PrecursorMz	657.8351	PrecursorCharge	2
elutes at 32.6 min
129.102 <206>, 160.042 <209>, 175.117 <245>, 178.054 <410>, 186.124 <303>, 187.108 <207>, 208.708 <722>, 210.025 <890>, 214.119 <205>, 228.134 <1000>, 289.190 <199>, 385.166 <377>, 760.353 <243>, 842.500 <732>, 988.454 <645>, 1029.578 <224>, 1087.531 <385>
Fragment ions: 175.117 is y1 +R, 760.353 is y8, 988.454 is y10 +EV, 1087.531 is y11 +V, 228.134 is b2 +VQ, 214.119 is int AAA
Candidate sequences:
1. VQVEVDDAAAAAR [90%]
PTMs: none
Theoretical neutral mass: 1313.6575 Da
Error: -1.4 ppm
Explained intensity: 38%
Protein: Hydrophobic/amphiphilic exporter-1 (Mainly G-bacteria), HAE1 family protein (RAM_13105, A0A9R0U7Y6)
Species: Amycolatopsis mediterranei
Measured neutral mass: 1313.656 Da

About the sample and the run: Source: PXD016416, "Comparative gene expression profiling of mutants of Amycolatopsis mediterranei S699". The origin of the sample is Amycolatopsis mediterranei S699. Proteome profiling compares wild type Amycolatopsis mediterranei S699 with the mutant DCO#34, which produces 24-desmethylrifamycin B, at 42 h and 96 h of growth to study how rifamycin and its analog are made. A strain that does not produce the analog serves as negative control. Experimental condition: material: cells. Protease used: trypsin. Spectra were acquired on Q Exactive.